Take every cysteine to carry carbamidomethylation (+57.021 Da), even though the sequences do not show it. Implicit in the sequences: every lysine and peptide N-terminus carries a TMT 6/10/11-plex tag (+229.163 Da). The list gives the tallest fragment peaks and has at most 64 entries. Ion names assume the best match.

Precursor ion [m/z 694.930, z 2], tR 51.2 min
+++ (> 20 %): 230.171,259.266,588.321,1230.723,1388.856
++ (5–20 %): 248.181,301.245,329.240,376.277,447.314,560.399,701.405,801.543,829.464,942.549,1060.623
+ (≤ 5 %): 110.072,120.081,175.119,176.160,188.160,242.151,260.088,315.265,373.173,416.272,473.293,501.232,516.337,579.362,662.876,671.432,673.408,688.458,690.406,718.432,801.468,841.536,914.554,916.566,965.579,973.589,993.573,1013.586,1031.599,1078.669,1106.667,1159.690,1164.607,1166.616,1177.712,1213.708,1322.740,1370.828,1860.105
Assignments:
230.171: whole tag
260.088: internal-SGD
301.245: a1
329.240: b1
373.173: internal-SGDL
376.277: y1
416.272: b2
447.314: y2
473.293: b3
560.399: y3
588.321: b4
671.432: y4-NH3
673.408: a5
688.458: y4
701.405: b5
801.468: a6
801.543: y5
829.464: b6
914.554: a7
916.566: y6
942.549: b7
973.589: y7
1013.586: b8
1060.623: y8
1388.856: p
Proposed peptide: VSGDLQIAK
Posterior probability: 0.99
Runners-up: none close
Modifications: only the fixed ones
Molecular formula: C56[13C]8H111N13[15N]2O18
Monoisotopic mass: 1387.8441 Da
Intensity explained: 55%
Backbone bonds with an ion: 8 of 8
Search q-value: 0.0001
Protein: Ribosome-binding factor A (rbfA, P32731)
Residues: 39-47
Residues whose order the peaks leave open: none

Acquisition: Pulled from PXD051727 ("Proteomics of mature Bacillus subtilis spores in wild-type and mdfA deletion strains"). The sample derives from Bacillus subtilis PY79. Protease for the digest: trypsin. Data were collected on Orbitrap Fusion.